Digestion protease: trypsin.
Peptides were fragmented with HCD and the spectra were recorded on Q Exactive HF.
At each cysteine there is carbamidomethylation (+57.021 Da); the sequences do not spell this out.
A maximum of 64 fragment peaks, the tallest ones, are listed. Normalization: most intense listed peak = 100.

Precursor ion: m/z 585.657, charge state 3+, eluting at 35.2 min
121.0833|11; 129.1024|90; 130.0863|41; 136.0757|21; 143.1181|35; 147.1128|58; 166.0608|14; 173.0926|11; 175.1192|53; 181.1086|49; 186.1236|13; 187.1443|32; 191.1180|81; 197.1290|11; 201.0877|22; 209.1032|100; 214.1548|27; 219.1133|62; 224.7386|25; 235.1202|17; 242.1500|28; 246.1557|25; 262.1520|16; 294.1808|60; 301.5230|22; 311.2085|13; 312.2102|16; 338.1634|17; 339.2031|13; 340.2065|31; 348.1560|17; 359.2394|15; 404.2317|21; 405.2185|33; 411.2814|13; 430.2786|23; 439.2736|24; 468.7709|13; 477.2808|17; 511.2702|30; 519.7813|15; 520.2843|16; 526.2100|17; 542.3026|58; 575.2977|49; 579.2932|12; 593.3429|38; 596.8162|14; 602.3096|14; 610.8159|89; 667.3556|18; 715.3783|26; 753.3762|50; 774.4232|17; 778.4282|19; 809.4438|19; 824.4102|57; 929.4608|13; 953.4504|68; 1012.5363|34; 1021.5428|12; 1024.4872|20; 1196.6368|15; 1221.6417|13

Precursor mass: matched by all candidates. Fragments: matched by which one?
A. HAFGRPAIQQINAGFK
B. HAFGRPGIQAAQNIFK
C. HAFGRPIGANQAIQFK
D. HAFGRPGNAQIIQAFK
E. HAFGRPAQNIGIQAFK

Answer C: HAFGRPIGANQAIQFK. Matches (b and y ions) = 5 for A, 4 for B, 9 for C, 5 for D and 5 for E.

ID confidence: 99%
Annotation: b(2) = 209.10, y(1)-H2O = 129.10, b(12)²⁺ = 610.82, y(2) = 294.18, y(1) = 147.11, b(11)²⁺ = 575.30, a(2) = 181.11, y(1)-NH3 = 130.09, y(3)-NH3 = 405.22, b(10)²⁺ = 511.27, internal IGA = 242.15, y(3)-H2O = 404.23, y(15)²⁺ = 809.44, b(13)²⁺ = 667.36, b(3)-H2O = 338.16, b(12)-NH3²⁺ = 602.31, internal PIGA = 339.20, b(10) = 1021.54